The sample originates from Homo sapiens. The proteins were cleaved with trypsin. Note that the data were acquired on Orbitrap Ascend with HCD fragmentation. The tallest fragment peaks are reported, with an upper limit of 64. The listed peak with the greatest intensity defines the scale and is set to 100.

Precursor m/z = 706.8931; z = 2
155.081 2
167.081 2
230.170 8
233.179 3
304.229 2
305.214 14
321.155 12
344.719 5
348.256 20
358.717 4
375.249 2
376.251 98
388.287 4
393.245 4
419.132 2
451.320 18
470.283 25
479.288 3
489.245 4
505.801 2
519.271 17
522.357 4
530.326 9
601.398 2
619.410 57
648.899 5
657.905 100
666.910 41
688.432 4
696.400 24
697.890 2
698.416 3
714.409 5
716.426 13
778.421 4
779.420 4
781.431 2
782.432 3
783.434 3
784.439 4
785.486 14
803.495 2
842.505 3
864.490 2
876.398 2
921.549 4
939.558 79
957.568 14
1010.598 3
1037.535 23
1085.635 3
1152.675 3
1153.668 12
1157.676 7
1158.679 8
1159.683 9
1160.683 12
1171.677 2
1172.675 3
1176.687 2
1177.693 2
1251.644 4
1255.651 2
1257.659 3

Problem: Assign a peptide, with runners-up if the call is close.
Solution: (tmtpro)-APGPS(ph)PAK(tmtpro)
Confidence in the match: very high, 99%

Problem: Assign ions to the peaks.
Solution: internal PG (155.08), cleaved tag (305.21), y4-H3PO4^2 (344.72), a1 (348.26), b1 (376.25), y5-H3PO4^2 (393.25), internal PGPS(ph) (419.13), y1 (451.32), y7-H3PO4^2 (470.28), y7^2 (519.27), y2 (522.36), b3 (530.33), y3-H2O (601.40), y3 (619.41), prec-H3PO4^2 (657.91), y4-H3PO4 (688.43), b5-H3PO4 (696.40), prec-H2O^2 (697.89), y5-H3PO4 (785.49), y6-H3PO4 (842.51), b7-H3PO4 (864.49), y7-H3PO4 (939.56), y7 (1037.54)

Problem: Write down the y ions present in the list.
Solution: y1, y2, y3 and y7.